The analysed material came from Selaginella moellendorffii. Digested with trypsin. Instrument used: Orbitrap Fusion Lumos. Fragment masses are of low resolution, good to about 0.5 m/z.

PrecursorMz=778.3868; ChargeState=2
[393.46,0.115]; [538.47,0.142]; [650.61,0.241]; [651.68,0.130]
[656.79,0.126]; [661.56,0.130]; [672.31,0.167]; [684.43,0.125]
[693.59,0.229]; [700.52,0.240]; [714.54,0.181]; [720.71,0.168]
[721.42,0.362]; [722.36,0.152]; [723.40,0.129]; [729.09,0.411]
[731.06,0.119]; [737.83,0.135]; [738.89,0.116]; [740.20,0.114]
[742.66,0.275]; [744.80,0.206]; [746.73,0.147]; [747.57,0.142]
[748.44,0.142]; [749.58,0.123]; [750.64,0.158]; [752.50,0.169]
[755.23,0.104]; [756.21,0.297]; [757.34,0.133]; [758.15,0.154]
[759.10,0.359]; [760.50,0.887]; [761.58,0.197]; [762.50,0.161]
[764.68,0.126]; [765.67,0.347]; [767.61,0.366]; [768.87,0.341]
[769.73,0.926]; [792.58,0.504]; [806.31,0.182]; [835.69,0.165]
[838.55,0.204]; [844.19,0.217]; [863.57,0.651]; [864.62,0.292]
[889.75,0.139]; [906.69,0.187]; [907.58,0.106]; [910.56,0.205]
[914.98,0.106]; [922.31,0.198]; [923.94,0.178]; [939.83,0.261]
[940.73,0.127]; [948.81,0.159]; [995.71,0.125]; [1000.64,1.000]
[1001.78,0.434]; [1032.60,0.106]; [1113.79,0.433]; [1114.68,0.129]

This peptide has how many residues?
Residue count: 16.

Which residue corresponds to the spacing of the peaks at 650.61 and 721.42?
The separation is 70.81, consistent with alanine (A) at residue mass 71.04.

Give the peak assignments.
m/z 393.46: y3
m/z 538.47: b7-H2O
m/z 650.61: y5
m/z 651.68: y5 iso1
m/z 693.59: b8
m/z 700.52: y14 2+
m/z 721.42: y6
m/z 722.36: y6 iso1
m/z 729.09: y15 2+
m/z 764.68: b9
m/z 769.73: precursor-H2O 2+
m/z 792.58: y7
m/z 835.69: b10
m/z 863.57: y8
m/z 864.62: y8 iso1
m/z 906.69: b11
m/z 907.58: b11 iso1
m/z 1000.64: y9
m/z 1001.78: y9 iso1
m/z 1113.79: y10
m/z 1114.68: y10 iso1

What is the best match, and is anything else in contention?
VGGTGALHAAAQESMR
Posterior probability: 99%

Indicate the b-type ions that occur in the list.
b8, b9, b10 and b11.